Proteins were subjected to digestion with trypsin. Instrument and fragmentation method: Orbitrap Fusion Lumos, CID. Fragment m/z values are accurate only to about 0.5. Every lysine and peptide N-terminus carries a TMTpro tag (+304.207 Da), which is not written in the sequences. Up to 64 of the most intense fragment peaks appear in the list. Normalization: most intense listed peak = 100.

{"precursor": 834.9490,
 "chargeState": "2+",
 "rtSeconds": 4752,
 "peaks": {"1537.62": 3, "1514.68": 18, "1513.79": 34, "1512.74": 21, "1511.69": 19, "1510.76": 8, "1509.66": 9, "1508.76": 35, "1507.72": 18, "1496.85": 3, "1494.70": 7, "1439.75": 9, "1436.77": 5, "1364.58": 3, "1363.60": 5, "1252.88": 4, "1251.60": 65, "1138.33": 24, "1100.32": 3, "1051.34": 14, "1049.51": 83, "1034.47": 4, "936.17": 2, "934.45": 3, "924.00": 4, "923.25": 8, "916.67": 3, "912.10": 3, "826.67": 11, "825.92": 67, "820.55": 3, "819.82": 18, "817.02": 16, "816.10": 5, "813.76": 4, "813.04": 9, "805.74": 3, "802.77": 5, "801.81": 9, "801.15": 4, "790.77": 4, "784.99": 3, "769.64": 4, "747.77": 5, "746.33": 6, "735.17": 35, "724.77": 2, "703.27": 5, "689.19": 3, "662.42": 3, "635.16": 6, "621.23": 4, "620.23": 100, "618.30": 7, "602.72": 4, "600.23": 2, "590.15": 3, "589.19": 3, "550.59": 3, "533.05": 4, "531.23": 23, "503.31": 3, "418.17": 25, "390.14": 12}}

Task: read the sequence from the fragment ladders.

Precursor: m/z 834.9490; charge: 2+; neutral mass: 1667.883 Da.

y series, C-terminal residue first, counted from water plus a proton (19.018):
y(n) 533.05: +514.03 = a stretch of undetermined residues
y(n) 620.23: +87.18 = S
y(n) 735.17: +114.94 = D
y(n) 923.25: +188.08 = tentatively G + M, or S + T, order unknown
y(n) 1051.34: +128.09 = Q
y(n) 1138.33: +86.99 = S
y(n) 1251.60: +113.27 = L/I
From the end of the y ladder to the whole peptide (MH+): 417.29 = L/I with the terminal +304.21

We read the b series from the N-terminus, starting from a proton (1.007):
b1 418.17: +417.16 = L/I with the terminal +304.21
b2 531.23: +113.06 = L/I
b3 618.30: +87.07 = S
b4 746.33: +128.03 = Q
b6 934.45: +188.12 = tentatively G + M, or S + T, order unknown
b7 1049.51: +115.06 = D
b(n) 1363.60: +314.09 = tentatively Q + W, order unknown
b(n) 1494.70: +131.10 = M
Subtract the last b ion from the whole peptide (MH+, less water): 156.18 = R

b 1363.60 plus y 533.05 differs from the neutral mass plus two protons by 226.75 = tentatively A + R, or L/I + N, or Q + V, order unknown

Combined: LLSQ[gap 188.12]DS[gap 226.75]MR. These steps give only the mass of each gap. Mass does not tell L from I, so L stands for either.

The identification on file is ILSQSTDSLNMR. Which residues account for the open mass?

- ST: calculated 188.080, observed 188.12
- LN: calculated 227.127, observed 226.75
Calculated mass 1667.884 Da; observed 1667.883 Da.

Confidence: very strong
Assignments: 390.14 -> a1, 418.17 -> b1, 503.31 -> a2, 531.23 -> b2, 533.05 -> y4, 600.23 -> b3-18, 618.30 -> b3, 620.23 -> y5, 621.23 -> y5 M+1, 735.17 -> y6, 746.33 -> b4, 825.92 -> precursor-18(2+), 923.25 -> y8, 934.45 -> b6, 1049.51 -> b7, 1051.34 -> y9, 1138.33 -> y10, 1251.60 -> y11, 1363.60 -> b10, 1364.58 -> b10 M+1, 1494.70 -> b11